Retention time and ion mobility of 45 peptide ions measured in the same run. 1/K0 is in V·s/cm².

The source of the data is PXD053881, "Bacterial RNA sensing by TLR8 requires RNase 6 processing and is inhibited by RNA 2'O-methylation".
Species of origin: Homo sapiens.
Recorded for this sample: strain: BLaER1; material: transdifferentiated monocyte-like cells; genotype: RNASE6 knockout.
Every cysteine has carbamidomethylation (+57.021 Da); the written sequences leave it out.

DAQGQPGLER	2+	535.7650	10.5	0.854
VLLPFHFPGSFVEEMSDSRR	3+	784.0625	84.2	1.006
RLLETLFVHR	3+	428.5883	46.2	0.740
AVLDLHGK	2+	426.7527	20.3	0.847
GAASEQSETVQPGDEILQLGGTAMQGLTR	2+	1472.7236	87.0	1.465
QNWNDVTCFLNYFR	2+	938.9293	90.6	1.106
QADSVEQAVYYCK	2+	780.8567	36.2	1.023
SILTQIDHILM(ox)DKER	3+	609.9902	78.7	0.885
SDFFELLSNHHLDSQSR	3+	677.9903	69.6	0.900
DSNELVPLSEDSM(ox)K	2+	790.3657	45.8	1.019
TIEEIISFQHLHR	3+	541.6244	58.9	0.799
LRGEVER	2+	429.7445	4.4	0.809
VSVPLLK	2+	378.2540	45.7	0.737
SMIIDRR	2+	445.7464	10.9	0.786
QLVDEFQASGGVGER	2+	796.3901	48.5	1.036
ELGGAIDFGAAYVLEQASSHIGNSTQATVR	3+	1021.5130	87.6	1.036
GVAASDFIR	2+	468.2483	38.9	0.806
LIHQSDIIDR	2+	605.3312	22.8	0.928
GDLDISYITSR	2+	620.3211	61.0	0.929
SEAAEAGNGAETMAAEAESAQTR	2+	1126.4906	46.3	1.175
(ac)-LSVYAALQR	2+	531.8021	61.5	0.875
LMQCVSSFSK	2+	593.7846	33.6	0.897
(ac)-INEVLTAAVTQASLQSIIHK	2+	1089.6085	88.4	1.370
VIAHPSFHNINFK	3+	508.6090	38.2	0.819
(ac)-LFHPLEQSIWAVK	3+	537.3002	68.3	0.818
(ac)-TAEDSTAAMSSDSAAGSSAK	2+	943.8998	27.5	1.221
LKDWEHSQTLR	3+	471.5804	16.3	0.810
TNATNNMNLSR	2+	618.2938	13.0	0.901
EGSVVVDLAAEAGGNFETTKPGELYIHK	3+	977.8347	76.1	1.143
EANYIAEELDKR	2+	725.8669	40.9	1.018
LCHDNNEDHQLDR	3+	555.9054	6.8	0.816
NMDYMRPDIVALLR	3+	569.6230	80.0	0.812
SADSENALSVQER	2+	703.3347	19.7	0.940
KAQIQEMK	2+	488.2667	6.0	0.843
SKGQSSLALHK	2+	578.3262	4.5	0.867
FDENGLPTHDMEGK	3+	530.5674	33.9	0.804
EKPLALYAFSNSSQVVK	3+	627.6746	61.4	0.861
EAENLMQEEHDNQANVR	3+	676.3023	24.2	0.879
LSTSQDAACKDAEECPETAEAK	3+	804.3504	20.3	0.914
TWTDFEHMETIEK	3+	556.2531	61.5	0.864
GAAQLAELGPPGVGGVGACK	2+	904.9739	60.5	1.090
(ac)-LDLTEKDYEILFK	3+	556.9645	74.9	0.805
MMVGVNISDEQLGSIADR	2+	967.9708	73.2	1.145
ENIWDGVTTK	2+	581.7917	47.7	0.882
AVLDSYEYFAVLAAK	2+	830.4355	85.2	1.143